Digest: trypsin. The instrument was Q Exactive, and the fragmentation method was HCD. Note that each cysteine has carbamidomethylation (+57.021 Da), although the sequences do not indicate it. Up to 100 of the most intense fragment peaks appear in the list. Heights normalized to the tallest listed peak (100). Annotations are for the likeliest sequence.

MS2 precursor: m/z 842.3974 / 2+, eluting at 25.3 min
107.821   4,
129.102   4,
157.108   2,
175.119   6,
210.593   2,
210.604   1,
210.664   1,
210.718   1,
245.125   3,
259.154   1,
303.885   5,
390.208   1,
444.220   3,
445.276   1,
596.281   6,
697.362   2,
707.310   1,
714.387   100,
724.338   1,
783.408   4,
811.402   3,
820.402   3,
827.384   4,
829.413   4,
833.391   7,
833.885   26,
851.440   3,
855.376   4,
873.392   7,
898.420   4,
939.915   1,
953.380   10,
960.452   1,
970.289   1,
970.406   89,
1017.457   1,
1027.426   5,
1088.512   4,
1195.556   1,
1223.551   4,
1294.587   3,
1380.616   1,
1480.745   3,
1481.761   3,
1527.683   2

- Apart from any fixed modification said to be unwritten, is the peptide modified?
  Affirmative: deamidation on N7.

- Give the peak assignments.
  {"175.119": "y1", "390.208": "y4", "714.387": "y8", "829.413": "y9", "960.452": "y10", "1088.512": "y11", "1380.616": "y13", "1527.683": "y14", "596.281": "b4", "724.338": "b5", "855.376": "b6", "970.406": "b7", "1027.426": "b8", "1223.551": "b10", "1294.587": "b11", "157.108": "y1-H2O", "245.125": "y2-NH3", "444.220": "y5-NH3", "697.362": "y8-NH3", "811.402": "y9-H2O", "707.310": "b5-NH3", "953.380": "b7-NH3", "827.384": "a6", "1195.556": "a10", "833.391": "p-H2O++", "833.885": "p-NH3++"}

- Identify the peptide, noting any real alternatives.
  RFYEQMN[Deamidated]GPVAGASR (confidence 99%)

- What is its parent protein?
  Elongation factor 1-delta (EEF1D, P29692), residues 24 to 38.

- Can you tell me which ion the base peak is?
  Peak m/z 714.387 -> y8: the last 8 residues (GPVAGASR), charge 1+.

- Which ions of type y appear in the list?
  y1, y4, y8, y9, y10, y11, y13 and y14.